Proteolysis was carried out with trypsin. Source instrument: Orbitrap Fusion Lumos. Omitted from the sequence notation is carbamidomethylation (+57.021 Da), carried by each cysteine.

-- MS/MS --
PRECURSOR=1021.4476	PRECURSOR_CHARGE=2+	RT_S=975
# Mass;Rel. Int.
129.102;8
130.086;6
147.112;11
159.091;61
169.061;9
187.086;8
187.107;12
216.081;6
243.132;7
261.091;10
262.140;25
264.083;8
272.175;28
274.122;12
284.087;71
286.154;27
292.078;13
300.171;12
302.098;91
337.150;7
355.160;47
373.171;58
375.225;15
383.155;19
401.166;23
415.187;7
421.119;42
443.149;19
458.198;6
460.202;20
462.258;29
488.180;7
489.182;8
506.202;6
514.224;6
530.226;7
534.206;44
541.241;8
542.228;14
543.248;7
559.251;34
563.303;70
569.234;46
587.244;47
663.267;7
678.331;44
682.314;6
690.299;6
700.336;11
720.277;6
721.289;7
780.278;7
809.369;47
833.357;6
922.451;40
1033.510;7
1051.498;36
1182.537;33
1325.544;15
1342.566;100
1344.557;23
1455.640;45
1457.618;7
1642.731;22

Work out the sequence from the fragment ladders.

Given a precursor m/z of 1021.4476 and a charge of 2+, the neutral mass equals 2040.881 Da.

y series, read from the C-terminus, beginning at water plus a proton (19.018):
y1 147.112: +128.094 = K
y2 262.140: +115.028 = D
y3 375.225: +113.085 = L/I
y4 462.258: +87.033 = S
y5 563.303: +101.045 = T
y6 678.331: +115.028 = D
y7 809.369: +131.038 = M
y8 922.451: +113.082 = L/I
y9 1051.498: +129.047 = E
y10 1182.537: +131.039 = M
y11 1342.566: +160.029 = C(+57.02)
y12 1455.640: +113.074 = L/I
Beyond the last y ion, up to the whole peptide (MH+): 586.25 = residues left unassigned

The b ladder begins at 1.007 (a proton) and is read from the N-terminus:
b(n) 302.098: +301.091 = tentatively D + W, order unknown
b(n) 401.166: +99.068 = V
b(n) 587.244: +186.078 = W
b(n) 700.336: +113.092 = L/I

Together the steps give [301.091]VWLCMELMDTSLDK, with each open stretch written as its mass. Each L may be isoleucine.

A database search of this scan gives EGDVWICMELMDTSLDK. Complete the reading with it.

EGD accounts for the 301.091 gap (calc. 301.091).
The whole peptide comes to 2040.884 Da, against 2040.881 measured.

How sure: secure
Interpreted peaks:
| m/z | ion |
|---|---|
| 129.102 | y1-H2O |
| 130.086 | y1-NH3 |
| 147.112 | y1 |
| 159.091 | imm(W) |
| 169.061 | b2-H2O |
| 243.132 | int. EL |
| 261.091 | int. ME |
| 262.140 | y2 |
| 264.083 | int. CM-CO |
| 272.175 | int. WI-CO |
| 274.122 | int. IC |
| 284.087 | b3-H2O |
| 286.154 | int. VW |
| 292.078 | int. CM |
| 300.171 | int. WI |
| 302.098 | b3 |
| 373.171 | a4 |
| 375.225 | y3 |
| 383.155 | b4-H2O |
| 401.166 | b4 |
| 421.119 | int. CME |
| 460.202 | int. WIC |
| 462.258 | y4 |
| 534.206 | int. ICME |
| 559.251 | a5 |
| 563.303 | y5 |
| 569.234 | b5-H2O |
| 587.244 | b5 |
| 663.267 | y11-NH3(2+) |
| 678.331 | y6 |
| 682.314 | b6-H2O |
| 700.336 | b6 |
| 809.369 | y7 |
| 922.451 | y8 |
| 1051.498 | y9 |
| 1182.537 | y10 |
| 1325.544 | y11-NH3 |
| 1342.566 | y11 |
| 1455.640 | y12 |